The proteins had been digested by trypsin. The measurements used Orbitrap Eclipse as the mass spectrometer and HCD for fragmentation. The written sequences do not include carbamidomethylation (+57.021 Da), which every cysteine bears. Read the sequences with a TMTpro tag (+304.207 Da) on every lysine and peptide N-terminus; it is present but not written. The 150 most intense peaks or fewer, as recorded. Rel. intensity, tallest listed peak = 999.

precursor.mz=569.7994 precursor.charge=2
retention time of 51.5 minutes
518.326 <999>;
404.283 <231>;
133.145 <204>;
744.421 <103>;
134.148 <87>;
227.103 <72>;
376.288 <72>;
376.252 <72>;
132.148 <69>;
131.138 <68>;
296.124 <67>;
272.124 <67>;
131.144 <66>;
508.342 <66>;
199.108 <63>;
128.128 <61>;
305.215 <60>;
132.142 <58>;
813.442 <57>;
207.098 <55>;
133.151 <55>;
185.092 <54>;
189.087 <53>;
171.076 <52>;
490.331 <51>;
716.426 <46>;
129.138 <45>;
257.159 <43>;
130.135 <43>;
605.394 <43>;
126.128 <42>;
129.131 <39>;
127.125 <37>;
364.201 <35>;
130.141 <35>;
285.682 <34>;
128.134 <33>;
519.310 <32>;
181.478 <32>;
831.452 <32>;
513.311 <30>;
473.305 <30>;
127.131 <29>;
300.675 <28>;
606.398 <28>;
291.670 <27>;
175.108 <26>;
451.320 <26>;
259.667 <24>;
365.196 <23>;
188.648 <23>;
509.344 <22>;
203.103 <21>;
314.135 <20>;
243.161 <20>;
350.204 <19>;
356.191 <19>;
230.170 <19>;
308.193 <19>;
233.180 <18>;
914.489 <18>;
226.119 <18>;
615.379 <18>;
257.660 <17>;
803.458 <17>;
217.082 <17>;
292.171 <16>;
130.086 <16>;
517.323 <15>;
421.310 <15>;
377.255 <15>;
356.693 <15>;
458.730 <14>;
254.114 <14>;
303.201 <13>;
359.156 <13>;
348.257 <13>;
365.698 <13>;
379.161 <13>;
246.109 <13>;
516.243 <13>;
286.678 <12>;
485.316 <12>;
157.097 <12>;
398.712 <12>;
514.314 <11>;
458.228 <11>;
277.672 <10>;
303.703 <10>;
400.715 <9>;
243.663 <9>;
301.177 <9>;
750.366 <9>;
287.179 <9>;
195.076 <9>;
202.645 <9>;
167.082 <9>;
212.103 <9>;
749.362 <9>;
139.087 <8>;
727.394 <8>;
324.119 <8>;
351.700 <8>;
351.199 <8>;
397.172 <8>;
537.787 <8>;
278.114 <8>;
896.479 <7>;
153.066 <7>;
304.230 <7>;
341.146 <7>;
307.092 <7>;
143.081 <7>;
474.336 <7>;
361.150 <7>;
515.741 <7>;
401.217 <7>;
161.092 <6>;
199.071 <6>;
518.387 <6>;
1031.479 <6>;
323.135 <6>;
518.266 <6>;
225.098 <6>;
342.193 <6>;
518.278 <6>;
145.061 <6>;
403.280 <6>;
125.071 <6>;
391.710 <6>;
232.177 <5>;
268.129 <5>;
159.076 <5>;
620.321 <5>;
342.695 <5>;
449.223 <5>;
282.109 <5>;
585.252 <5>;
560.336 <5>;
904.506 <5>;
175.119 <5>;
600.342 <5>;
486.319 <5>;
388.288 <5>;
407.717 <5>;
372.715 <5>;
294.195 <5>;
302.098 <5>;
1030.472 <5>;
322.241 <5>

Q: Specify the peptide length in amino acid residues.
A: Length: 8 residues.

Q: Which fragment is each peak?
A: 126.128 -> tag reporter, 127.125 -> tag reporter, 127.131 -> tag reporter, 128.128 -> tag reporter, 128.134 -> tag reporter, 129.131 -> tag reporter, 129.138 -> tag reporter, 130.135 -> tag reporter, 130.141 -> tag reporter, 131.138 -> tag reporter, 131.144 -> tag reporter, 132.142 -> tag reporter, 132.148 -> tag reporter, 133.145 -> tag reporter, 133.151 -> tag reporter, 134.148 -> tag reporter, 175.108 -> internal-TT-28, 185.092 -> internal-TT-18, 189.087 -> y2-18, 199.071 -> internal-ES-18, 199.108 -> internal-PE-28, 203.103 -> internal-TT, 207.098 -> y2, 212.103 -> internal-NP, 217.082 -> internal-ES, 227.103 -> internal-PE, 296.124 -> internal-PES-18, 305.215 -> whole tag, 314.135 -> internal-PES, 323.135 -> internal-NPE-18, 341.146 -> internal-NPE, 376.288 -> a1, 404.283 -> b1, 490.331 -> a2, 518.326 -> b2, 615.379 -> b3, 716.426 -> a4, 727.394 -> b4-17, 744.421 -> b4, 803.458 -> a5, 813.442 -> b5-18, 831.452 -> b5, 914.489 -> b6-18

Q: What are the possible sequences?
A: VNPESTTS, probability 99%

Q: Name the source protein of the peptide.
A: Exocyst complex component 8 (EXOC8, Q8IYI6, Homo sapiens), residues 716 to 723; the same sequence is also encoded elsewhere (other genes: 1).